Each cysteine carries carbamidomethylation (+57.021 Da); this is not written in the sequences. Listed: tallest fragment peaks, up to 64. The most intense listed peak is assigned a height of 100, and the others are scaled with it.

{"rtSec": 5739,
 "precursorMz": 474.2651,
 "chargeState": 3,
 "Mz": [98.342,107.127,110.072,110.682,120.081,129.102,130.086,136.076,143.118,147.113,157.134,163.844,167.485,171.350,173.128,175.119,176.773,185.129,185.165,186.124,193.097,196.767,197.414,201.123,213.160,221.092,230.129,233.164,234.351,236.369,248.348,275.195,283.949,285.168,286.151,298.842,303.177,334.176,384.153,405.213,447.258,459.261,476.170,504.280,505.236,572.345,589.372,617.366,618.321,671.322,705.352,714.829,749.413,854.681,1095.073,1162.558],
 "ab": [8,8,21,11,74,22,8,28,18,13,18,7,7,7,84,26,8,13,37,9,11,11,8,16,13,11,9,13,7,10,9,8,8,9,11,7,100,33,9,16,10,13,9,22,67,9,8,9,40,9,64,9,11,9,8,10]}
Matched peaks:
y_1 +R: 175.119
y_2 +Q: 303.177
y_4 +SD: 505.236
y_5 +L: 618.321
y_6 +S: 705.352
b_2 +LV: 213.160
b_6: 617.366
y_2-H2O: 285.168
y_2-NH3: 286.151
a_2: 185.165
a_6: 589.372
int. GYL: 334.176
int. GYLA: 405.213
int. YLAV: 447.258
immonium Y: 136.076
ID: LVGYLAVSLSDQR - very high
Formula: C63H105N17O20; Calculated mass: 1419.7722 Da; Mass error: +0.9 ppm; Cleavages seen: 7 of 12; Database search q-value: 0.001; Precursor neutral mass: 1419.773 Da; Order not fixed by the main ion series: L1-V2, G3-A6, S10-D11

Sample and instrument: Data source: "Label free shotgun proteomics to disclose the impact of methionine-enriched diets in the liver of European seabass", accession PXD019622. The origin of the sample is Dicentrarchus labrax. Recorded for this sample: material: liver; time: 85 days of feeding. Protein cleavage by trypsin. Acquisition instrument: Q Exactive.